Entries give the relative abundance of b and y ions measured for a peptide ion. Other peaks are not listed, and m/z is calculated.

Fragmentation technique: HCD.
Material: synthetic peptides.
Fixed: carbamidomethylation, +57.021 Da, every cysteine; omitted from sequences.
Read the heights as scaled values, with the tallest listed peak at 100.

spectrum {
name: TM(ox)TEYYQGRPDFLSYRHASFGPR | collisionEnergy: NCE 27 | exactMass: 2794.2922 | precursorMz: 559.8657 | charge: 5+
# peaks
175.119 <3> [y1+]; 238.634 <3> [y4++]; 249.090 <35> [b2+]; 272.172 <3> [y2+]; 329.193 <13> [y3+]; 350.138 <4> [b3+]; 430.895 <4> [y11+++]; 476.262 <13> [y4+]; 479.181 <9> [b4+]; 479.918 <5> [y12+++];
545.781 <21> [y9++]; 563.294 <9> [y5+]; 589.297 <99> [y10++]; 621.652 <60> [y16+++]; 634.331 <4> [y6+]; 642.244 <8> [b5+]; 645.839 <8> [y11++]; 664.338 <94> [y17+++]; 679.788 <6> [b11++]; 718.692 <54> [y18+++];
719.373 <47> [y12++]; 721.330 <7> [b17+++]; 753.322 <8> [b12++]; 773.047 <100> [y19+++]; 816.061 <16> [y20+++]; 825.413 <7> [y14++]
}

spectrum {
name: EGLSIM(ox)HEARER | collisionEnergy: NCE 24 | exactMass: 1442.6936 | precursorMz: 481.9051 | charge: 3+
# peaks
175.119 <3> [y1+]; 187.071 <11> [b2+]; 266.154 <16> [y4++]; 300.155 <1> [b3+]; 330.675 <4> [y5++]; 399.204 <16> [y6++]; 472.722 <52> [y7++]; 529.264 <41> [y8++]; 572.780 <100> [y9++]; 629.322 <20> [y10++];
635.298 <1> [b11++]; 657.833 <23> [y11++]
}

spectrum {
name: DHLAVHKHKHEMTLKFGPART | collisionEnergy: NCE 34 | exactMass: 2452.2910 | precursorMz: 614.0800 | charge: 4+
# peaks
120.066 <17> [y1+]; 222.632 <7> [y4++]; 253.093 <100> [b2+]; 276.167 <3> [y2+]; 347.204 <2> [y3+]; 366.177 <26> [b3+]; 388.724 <7> [y7++]; 401.222 <4> [b7++]; 437.214 <16> [b4+]; 444.257 <19> [y4+];
445.266 <6> [y8++]; 463.243 <3> [y12+++]; 501.278 <59> [y5+]; 505.942 <2> [y13+++]; 522.265 <4> [b13+++]; 536.283 <10> [b5+]; 551.628 <2> [y14+++]; 561.310 <4> [y10++]; 602.658 <5> [b15+++]; 625.832 <5> [y11++];
640.012 <6> [y16+++]; 648.346 <84> [y6+]; 694.361 <13> [y12++]; 696.714 <8> [y18+++]; 732.370 <3> [b12++]; 734.409 <9> [y19+++]; 758.409 <7> [y13++]; 776.441 <20> [y7+]; 782.894 <7> [b13++]; 801.437 <3> [b7+];
826.938 <8> [y14++]; 839.436 <8> [b14++]; 889.525 <4> [y8+]; 890.986 <4> [y15++]; 990.573 <3> [y9+]; 1121.614 <3> [y10+]; 1250.656 <2> [y11+]
}

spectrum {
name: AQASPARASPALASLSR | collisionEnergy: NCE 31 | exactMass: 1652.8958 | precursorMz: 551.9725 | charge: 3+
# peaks
175.119 <3> [y1+]; 200.103 <25> [b2+]; 262.151 <1> [y2+]; 267.156 <1> [y5++]; 271.140 <6> [b3+]; 323.698 <1> [y6++]; 358.172 <1> [b4+]; 375.235 <1> [y3+]; 407.743 <3> [y8++]; 420.720 <1> [b9++];
462.267 <7> [y4+]; 469.246 <1> [b10++]; 504.765 <1> [b11++]; 533.304 <11> [y5+]; 640.341 <2> [b14++]; 646.388 <5> [y6+]; 648.873 <27> [y13++]; 682.363 <1> [b7+]; 692.389 <30> [y14++]; 717.425 <2> [y7+];
727.907 <100> [y15++]; 814.478 <4> [y8+]; 840.432 <3> [b9+]; 1008.522 <2> [b11+]
}

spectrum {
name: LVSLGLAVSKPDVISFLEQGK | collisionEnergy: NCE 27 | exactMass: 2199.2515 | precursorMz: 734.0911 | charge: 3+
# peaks
147.113 <6> [y1+]; 204.134 <5> [y2+]; 213.160 <63> [b2+]; 300.192 <26> [b3+]; 332.193 <9> [y3+]; 361.198 <1> [y6++]; 404.714 <2> [y7++]; 413.276 <4> [b4+]; 461.235 <8> [y4+]; 470.297 <7> [b5+];
574.320 <7> [y5+]; 583.381 <5> [b6+]; 616.830 <9> [y11++]; 640.385 <1> [b13++]; 654.419 <3> [b7+]; 680.877 <9> [y12++]; 721.388 <10> [y6+]; 724.393 <15> [y13++]; 753.487 <2> [b8+]; 773.927 <17> [y14++];
808.420 <24> [y7+]; 809.446 <46> [y15++]; 865.988 <17> [y16++]; 894.499 <61> [y17++]; 921.504 <10> [y8+]; 951.041 <18> [y18++]; 994.557 <100> [y19++]; 1020.572 <3> [y9+]; 1044.091 <6> [y20++]; 1232.652 <20> [y11+];
1279.762 <3> [b13+]; 1447.779 <3> [y13+]
}

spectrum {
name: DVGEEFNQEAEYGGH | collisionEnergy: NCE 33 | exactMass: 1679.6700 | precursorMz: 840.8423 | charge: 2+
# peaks
156.077 <93> [y1+]; 213.098 <35> [y2+]; 215.103 <58> [b2+]; 270.120 <82> [y3+]; 272.124 <48> [b3+]; 401.167 <21> [b4+]; 433.183 <100> [y4+]; 502.707 <1> [y9++]; 530.209 <14> [b5+]; 562.226 <38> [y5+];
576.241 <3> [y10++]; 633.263 <65> [y6+]; 677.278 <5> [b6+]; 705.284 <4> [y12++]; 762.305 <42> [y7+]; 791.321 <2> [b7+]; 890.364 <11> [y8+]; 1004.407 <32> [y9+]; 1151.475 <21> [y10+]; 1280.518 <10> [y11+];
1466.582 <3> [y13+]
}

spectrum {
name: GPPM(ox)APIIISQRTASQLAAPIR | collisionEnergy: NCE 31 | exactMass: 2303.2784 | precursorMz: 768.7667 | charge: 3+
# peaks
155.081 <33> [b2+]; 175.119 <9> [y1+]; 252.134 <8> [b3+]; 399.170 <9> [b4+]; 470.207 <15> [b5+]; 527.330 <2> [y5+]; 639.355 <1> [b12++]; 699.894 <5> [y13++]; 725.398 <1> [b14++]; 756.436 <6> [y14++];
768.914 <42> [b15++]; 812.978 <6> [y15++]; 855.505 <2> [y8+]; 869.520 <2> [y16++]; 918.047 <100> [y17++]; 926.542 <1> [y9+]; 953.565 <34> [y18++]; 1027.083 <12> [y19++]; 1027.589 <14> [y10+]; 1075.609 <93> [y20++]
}

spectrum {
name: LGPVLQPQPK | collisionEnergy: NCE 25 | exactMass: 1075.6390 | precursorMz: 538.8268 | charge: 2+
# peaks
147.113 <3> [y1+]; 171.113 <4> [b2+]; 244.166 <9> [y2+]; 268.166 <3> [b3+]; 367.234 <7> [b4+]; 372.224 <1> [y3+]; 453.774 <100> [y8++]; 469.277 <20> [y4+]; 480.318 <3> [b5+]; 482.285 <23> [y9++];
597.336 <12> [y5+]; 608.377 <5> [b6+]; 710.420 <21> [y6+]; 809.488 <4> [y7+]; 833.488 <2> [b8+]; 906.541 <4> [y8+]; 963.562 <4> [y9+]
}

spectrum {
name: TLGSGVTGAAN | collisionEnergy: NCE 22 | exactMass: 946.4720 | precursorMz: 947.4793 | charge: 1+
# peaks
433.204 <63> [y5+]; 515.282 <17> [b6+]; 532.273 <7> [y6+]; 589.294 <13> [y7+]; 616.330 <31> [b7+]; 673.352 <15> [b8+]; 676.326 <6> [y8+]; 733.348 <62> [y9+]; 744.389 <57> [b9+]; 815.426 <100> [b10+]
}

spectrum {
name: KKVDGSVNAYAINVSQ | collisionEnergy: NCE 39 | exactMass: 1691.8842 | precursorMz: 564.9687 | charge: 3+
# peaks
129.102 <27> [b2++]; 147.076 <100> [y1+]; 234.108 <70> [y2+]; 257.197 <5> [b2+]; 356.266 <4> [b3+]; 414.732 <7> [b8++]; 450.251 <14> [b9++]; 471.293 <7> [b4+]; 531.783 <9> [b10++]; 567.301 <15> [b11++];
615.346 <12> [b6+]; 623.843 <3> [b12++]; 714.414 <11> [b7+]; 828.457 <11> [b8+]; 899.495 <20> [b9+]; 1062.558 <7> [b10+]; 1133.595 <19> [b11+]
}

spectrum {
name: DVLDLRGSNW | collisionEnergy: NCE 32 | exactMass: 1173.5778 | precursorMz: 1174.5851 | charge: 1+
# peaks
205.097 <1> [y1+]; 215.103 <6> [b2+]; 319.140 <1> [y2+]; 328.187 <3> [b3+]; 443.214 <10> [b4+]; 463.194 <1> [y4+]; 556.298 <2> [b5+]; 619.295 <3> [y5+]; 712.399 <10> [b6+]; 732.379 <100> [y6+];
769.420 <1> [b7+]; 847.406 <3> [y7+]; 856.452 <2> [b8+]; 960.490 <2> [y8+]; 970.495 <5> [b9+]; 1059.558 <25> [y9+]
}